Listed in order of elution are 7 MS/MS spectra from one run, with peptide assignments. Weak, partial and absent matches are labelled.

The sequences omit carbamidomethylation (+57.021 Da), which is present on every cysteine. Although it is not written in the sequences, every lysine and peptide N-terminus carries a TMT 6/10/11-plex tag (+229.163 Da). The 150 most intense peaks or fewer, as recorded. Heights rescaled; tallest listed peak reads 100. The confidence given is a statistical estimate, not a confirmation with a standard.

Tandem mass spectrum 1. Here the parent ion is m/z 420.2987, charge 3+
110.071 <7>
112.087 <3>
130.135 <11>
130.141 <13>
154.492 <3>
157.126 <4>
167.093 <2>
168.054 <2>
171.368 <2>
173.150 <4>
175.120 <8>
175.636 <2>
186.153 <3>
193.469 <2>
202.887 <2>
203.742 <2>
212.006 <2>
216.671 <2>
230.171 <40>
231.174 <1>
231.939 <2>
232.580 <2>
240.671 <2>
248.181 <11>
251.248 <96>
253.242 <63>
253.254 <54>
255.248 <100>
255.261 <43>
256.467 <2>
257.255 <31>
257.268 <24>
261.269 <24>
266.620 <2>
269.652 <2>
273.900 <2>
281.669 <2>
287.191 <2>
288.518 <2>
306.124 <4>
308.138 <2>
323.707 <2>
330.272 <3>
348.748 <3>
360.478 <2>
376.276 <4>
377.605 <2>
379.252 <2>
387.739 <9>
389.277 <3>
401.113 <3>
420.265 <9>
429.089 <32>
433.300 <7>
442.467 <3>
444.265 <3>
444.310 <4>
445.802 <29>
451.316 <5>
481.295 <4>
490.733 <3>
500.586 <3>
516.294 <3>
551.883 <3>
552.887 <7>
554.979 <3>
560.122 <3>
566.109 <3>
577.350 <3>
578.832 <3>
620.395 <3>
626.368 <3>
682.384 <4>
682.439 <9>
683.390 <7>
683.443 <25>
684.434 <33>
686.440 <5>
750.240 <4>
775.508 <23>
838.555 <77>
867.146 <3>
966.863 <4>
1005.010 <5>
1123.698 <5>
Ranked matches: no peptide assigned

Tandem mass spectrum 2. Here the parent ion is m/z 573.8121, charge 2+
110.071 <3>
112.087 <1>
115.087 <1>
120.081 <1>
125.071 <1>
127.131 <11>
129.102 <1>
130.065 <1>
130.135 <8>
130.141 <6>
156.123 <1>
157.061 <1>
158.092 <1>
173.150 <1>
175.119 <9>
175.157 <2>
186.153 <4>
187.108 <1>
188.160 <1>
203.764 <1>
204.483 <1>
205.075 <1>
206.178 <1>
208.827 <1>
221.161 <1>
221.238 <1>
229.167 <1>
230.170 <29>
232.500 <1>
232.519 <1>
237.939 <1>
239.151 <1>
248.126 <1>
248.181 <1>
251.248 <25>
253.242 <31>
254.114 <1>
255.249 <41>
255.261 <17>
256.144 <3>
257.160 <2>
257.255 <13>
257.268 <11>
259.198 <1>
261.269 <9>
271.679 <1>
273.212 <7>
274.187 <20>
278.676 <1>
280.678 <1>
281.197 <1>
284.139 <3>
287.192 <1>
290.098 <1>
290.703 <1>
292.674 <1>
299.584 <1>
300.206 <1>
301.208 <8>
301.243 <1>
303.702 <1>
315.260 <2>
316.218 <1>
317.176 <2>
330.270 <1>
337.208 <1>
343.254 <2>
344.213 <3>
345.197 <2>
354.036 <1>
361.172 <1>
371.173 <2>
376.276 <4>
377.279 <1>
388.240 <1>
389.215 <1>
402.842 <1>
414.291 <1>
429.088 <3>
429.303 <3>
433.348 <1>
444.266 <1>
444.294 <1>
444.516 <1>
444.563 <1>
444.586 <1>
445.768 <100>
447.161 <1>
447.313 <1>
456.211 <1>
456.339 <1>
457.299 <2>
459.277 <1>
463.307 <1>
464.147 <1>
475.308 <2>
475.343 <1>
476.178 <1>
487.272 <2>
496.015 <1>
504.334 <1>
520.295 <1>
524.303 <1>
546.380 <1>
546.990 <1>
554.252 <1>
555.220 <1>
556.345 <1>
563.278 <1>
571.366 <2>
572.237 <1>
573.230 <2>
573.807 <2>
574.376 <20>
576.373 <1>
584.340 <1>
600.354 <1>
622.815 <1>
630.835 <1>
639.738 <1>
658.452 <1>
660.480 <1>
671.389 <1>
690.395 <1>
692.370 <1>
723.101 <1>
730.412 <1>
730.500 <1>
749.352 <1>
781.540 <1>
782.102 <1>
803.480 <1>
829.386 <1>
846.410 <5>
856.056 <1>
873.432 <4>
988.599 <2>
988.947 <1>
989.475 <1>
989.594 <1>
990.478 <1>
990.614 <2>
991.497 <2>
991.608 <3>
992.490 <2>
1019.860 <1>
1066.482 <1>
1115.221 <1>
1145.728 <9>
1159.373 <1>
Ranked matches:
1. APWSSDVR (80%)
Assignments: 175.119 y1+ | 274.187 y2+ | 389.215 y3+ | 563.278 y5+ | 749.352 y6+ | 846.410 y7+ | 301.208 b1+ | 584.340 b3+ | 873.432 b6+ | 158.092 y1-NH3+ | 257.160 y2-NH3+ | 829.386 y7-NH3+ | 273.212 a1+ | 556.345 a3+ | 573.807 prec++ | 112.087 imm R-NH3 | 230.170 cleaved tag | 127.131 reporter ion | 130.135 reporter ion | 130.141 reporter ion

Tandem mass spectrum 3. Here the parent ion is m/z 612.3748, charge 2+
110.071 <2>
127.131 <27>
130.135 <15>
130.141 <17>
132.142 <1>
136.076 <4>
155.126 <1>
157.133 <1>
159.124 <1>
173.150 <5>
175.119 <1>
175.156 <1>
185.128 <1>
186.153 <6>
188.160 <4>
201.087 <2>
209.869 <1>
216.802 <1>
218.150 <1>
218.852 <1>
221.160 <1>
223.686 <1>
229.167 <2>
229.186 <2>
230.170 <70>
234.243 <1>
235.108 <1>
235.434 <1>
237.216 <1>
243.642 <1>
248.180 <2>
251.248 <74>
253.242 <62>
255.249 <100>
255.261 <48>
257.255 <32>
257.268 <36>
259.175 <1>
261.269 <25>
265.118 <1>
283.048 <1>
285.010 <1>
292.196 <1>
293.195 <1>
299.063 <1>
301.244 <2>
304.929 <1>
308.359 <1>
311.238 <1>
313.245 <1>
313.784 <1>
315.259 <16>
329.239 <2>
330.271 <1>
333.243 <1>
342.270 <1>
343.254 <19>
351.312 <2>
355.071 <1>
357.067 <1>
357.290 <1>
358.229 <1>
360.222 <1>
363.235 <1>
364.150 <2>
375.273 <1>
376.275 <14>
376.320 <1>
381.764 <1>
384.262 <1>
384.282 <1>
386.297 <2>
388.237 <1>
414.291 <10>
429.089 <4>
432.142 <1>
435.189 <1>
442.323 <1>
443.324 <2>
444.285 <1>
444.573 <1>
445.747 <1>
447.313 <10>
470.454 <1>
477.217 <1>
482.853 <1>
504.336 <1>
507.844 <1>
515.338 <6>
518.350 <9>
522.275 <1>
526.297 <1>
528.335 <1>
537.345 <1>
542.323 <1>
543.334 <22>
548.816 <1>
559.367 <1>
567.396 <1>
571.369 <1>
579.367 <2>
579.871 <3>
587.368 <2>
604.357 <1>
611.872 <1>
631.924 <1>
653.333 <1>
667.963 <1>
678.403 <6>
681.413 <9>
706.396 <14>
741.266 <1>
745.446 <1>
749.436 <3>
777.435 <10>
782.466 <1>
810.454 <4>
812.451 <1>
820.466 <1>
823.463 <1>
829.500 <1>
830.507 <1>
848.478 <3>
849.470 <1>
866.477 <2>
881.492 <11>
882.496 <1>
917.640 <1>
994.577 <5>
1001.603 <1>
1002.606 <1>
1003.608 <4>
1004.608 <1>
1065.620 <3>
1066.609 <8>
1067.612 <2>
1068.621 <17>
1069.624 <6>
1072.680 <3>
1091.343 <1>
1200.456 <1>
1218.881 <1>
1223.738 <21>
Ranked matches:
1. LAEYAAK (85%)
PTMs: only the fixed ones; Monoisotopic mass: 1222.7327 Da; Organism: Cyprinodon variegatus
Assignments: 376.275 y1+ | 447.313 y2+ | 518.350 y3+ | 681.413 y4+ | 810.454 y5+ | 881.492 y6+ | 343.254 b1+ | 414.291 b2+ | 543.334 b3+ | 706.396 b4+ | 777.435 b5+ | 848.478 b6+ | 315.259 a1+ | 386.297 a2+ | 515.338 a3+ | 678.403 a4+ | 749.436 a5+ | 1223.738 prec+ | 364.150 internal AEY | 435.189 internal AEYA | 136.076 imm Y | 230.170 cleaved tag | 127.131 reporter ion | 130.135 reporter ion | 130.141 reporter ion | 882.496 y6+ isotope

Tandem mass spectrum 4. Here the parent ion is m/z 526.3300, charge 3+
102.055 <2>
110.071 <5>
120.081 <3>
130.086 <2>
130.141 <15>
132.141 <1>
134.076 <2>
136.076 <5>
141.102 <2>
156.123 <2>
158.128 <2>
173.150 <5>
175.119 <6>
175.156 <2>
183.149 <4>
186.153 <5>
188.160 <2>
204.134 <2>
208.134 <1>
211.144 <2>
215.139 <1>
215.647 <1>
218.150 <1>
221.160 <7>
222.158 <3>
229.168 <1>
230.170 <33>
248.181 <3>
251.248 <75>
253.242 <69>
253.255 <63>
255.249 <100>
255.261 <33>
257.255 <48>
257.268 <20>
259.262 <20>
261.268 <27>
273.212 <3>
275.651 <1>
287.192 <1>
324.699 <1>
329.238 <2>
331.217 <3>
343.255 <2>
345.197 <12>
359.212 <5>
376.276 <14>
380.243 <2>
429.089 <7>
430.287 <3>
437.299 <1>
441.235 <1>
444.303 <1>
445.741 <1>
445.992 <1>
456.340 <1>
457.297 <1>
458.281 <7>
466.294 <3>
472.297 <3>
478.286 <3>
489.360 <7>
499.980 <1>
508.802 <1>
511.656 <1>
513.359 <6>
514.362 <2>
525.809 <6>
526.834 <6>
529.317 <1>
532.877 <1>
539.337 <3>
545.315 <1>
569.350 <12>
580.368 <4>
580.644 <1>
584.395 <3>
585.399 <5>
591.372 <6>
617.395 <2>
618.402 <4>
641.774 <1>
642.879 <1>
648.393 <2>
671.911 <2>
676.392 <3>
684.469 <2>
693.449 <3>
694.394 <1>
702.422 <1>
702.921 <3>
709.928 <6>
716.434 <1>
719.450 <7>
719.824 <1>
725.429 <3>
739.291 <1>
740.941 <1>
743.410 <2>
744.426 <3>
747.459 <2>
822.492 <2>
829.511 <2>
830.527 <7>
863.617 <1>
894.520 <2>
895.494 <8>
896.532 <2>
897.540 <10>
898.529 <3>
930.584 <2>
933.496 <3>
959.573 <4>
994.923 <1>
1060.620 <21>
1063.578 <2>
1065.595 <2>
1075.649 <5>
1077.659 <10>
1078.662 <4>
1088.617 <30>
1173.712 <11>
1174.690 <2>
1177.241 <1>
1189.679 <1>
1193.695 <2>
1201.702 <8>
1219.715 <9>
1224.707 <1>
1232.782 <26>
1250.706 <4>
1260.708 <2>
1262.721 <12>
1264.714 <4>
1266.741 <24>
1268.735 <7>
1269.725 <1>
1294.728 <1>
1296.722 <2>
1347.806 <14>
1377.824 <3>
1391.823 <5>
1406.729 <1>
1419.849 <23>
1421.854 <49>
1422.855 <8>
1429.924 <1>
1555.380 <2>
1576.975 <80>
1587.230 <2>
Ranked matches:
1. VLQIFEEIK (30%)
Assignments: 376.276 y1+ | 489.360 y2+ | 618.402 y3+ | 894.520 y5+ | 329.238 b1+ | 830.527 b5+ | 959.573 b6+ | 1088.617 b7+ | 1201.702 b8+ | 1060.620 a7+ | 1173.712 a8+ | 1576.975 prec+ | 102.055 imm E | 120.081 imm F | 230.170 cleaved tag | 130.141 reporter ion

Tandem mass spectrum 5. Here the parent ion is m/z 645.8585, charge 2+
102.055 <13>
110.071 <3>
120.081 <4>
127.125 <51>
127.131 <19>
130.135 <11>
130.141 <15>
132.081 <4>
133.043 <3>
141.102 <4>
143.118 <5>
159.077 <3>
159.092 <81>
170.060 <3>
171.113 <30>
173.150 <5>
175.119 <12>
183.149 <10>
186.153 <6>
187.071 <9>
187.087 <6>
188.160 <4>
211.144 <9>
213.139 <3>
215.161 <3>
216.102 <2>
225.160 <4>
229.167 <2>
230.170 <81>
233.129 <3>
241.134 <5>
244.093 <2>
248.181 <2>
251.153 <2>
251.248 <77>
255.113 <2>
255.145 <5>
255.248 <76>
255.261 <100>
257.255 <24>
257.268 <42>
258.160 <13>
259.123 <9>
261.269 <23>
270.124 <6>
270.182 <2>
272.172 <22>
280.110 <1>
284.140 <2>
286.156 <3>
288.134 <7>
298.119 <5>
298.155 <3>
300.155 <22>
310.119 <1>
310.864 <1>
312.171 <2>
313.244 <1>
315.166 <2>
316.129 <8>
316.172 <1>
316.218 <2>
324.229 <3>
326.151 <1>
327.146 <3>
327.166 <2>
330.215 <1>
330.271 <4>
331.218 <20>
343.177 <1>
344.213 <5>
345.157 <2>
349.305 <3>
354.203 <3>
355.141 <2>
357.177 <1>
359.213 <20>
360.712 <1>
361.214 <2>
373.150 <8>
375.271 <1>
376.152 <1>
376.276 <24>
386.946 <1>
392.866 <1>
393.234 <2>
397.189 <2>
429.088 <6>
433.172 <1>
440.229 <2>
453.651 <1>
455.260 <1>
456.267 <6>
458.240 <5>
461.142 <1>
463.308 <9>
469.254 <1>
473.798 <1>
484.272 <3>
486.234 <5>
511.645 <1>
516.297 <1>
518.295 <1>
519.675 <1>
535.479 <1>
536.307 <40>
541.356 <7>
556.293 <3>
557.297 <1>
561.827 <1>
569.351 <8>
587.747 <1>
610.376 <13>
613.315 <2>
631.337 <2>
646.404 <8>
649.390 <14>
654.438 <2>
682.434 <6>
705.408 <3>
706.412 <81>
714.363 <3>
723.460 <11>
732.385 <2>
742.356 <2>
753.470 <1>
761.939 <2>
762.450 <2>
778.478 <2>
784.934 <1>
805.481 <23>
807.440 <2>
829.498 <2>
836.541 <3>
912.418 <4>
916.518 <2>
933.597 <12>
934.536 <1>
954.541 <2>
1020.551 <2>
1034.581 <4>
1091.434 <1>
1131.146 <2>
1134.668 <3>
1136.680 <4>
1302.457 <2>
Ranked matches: unidentified

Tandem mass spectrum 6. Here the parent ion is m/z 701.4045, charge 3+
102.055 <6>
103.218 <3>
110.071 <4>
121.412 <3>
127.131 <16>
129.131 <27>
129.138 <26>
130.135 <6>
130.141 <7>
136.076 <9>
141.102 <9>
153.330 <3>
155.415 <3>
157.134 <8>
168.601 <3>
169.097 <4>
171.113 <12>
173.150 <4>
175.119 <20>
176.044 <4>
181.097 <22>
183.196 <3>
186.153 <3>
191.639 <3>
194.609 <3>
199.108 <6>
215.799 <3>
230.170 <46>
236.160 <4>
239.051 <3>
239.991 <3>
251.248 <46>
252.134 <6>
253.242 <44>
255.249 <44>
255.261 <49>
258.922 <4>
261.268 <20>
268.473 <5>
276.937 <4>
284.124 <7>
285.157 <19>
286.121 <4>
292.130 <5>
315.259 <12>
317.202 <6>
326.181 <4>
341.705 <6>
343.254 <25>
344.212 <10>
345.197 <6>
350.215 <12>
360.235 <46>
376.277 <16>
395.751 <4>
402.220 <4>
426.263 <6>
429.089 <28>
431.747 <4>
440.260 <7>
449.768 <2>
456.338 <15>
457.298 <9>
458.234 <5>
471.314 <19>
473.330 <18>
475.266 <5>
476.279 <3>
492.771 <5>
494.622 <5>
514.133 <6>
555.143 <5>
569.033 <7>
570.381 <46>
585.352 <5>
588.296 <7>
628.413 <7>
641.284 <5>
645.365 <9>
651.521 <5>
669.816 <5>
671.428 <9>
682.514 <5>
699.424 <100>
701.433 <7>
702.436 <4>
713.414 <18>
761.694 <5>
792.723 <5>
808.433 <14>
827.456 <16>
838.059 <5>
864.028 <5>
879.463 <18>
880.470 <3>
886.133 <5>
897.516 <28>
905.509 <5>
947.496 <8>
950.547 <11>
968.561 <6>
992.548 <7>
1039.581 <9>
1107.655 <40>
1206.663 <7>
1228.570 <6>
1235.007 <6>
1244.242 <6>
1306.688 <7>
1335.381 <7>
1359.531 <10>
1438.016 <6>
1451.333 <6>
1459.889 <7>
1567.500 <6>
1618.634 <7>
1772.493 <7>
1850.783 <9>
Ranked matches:
1. LQNQNPAPLGPDQVLLR (85%)
PTMs: only the fixed ones; Monoisotopic mass: 2101.1847 Da; Organism: Cyprinodon variegatus
Assignments: 175.119 y1+ | 628.413 y5+ | 897.516 y8+ | 1107.655 y10+ | 343.254 b1+ | 471.314 b2+ | 585.352 b3+ | 713.414 b4+ | 827.456 b5+ | 440.260 y8-H2O++ | 315.259 a1+ | 230.170 cleaved tag | 127.131 reporter ion | 129.131 reporter ion | 129.138 reporter ion | 130.135 reporter ion | 130.141 reporter ion

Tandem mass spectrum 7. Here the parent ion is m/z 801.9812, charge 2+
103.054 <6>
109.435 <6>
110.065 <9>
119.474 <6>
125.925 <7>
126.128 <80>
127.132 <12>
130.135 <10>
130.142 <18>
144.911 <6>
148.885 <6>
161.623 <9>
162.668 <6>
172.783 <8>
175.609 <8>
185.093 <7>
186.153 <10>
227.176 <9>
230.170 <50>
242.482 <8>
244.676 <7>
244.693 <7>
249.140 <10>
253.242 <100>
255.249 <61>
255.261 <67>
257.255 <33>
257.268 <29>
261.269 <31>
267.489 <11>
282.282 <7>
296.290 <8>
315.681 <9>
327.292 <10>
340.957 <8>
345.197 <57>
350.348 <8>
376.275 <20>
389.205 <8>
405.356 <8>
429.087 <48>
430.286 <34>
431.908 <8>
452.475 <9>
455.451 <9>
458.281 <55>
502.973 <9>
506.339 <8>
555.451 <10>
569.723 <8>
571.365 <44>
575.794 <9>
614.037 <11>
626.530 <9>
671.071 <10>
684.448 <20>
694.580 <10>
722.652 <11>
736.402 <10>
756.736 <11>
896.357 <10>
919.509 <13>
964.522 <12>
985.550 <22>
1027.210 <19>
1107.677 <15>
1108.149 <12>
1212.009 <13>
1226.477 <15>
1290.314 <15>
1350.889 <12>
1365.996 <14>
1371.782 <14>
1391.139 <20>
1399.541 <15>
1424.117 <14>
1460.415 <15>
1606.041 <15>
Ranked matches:
1. DILLWDELK (75%)
Assignments: 376.275 y1+ | 919.509 y5+ | 345.197 b1+ | 458.281 b2+ | 571.365 b3+ | 684.448 b4+ | 985.550 b6+ | 430.286 a2+ | 230.170 cleaved tag | 126.128 reporter ion | 127.132 reporter ion | 130.135 reporter ion | 130.142 reporter ion

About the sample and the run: Origin (species): Cyprinodon variegatus. Sample details: run type: fraction series; material: liver; sex: male; TMT mix: 5 ethinyl estradiol 100 ng/L pools and 5 solvent control (DMSO) pools; time: 7 days exposure. Proteins were proteolysed with trypsin. Instrument for these spectra: LTQ Orbitrap Elite.